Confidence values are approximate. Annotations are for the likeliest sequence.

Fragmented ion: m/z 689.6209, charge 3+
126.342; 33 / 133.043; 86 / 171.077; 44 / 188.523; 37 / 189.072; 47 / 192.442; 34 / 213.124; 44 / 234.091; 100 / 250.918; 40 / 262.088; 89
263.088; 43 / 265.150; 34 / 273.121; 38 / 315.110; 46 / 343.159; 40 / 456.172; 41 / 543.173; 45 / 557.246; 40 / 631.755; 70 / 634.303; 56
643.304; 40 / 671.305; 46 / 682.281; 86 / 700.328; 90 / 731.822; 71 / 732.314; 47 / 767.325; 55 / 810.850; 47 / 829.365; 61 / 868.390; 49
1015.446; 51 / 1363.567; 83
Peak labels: 643.304 (y6+) | 700.328 (y7+ +G) | 829.365 (y8+ +E) | 1015.446 (y9+ +W) | 631.755 (y11++ +C(+57.02)S) | 1363.567 (y12+ +T) | 682.281 (y12++) | 731.822 (y13++ +V) | 767.325 (y14++ +A) | 810.850 (y15++ +S) | 262.088 (b2+ +C(+57.02)T) | 315.110 (b3-H2O+) | 133.043 (a1+) | 234.091 (a2+) | 273.121 (ANS internal)
Putative peptide: C(+57.02)TANSAVTC(+57.02)SWEGHC(+57.02)AGAK
Conf.: 99%
Competing matches: none
Molecular formula: C82H127N27O30S3; Calculated monoisotopic mass: 2065.8404 Da; Error: +0.2 ppm; Explained intensity: 58%; Bonds covered: 10 of 18; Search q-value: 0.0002; Neutral mass: 2065.841 Da

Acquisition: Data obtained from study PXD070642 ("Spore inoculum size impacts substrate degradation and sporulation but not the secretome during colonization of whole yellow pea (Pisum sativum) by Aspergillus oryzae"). Species in the dataset: Lathyrus oleraceus and Aspergillus oryzae RIB40. Experimental condition: material: aqueous extract of colonized pea; time: 7 days; medium: whole yellow pea (solid-state fermentation). Proteolysis: trypsin. Analysis was carried out on Orbitrap Exploris 480.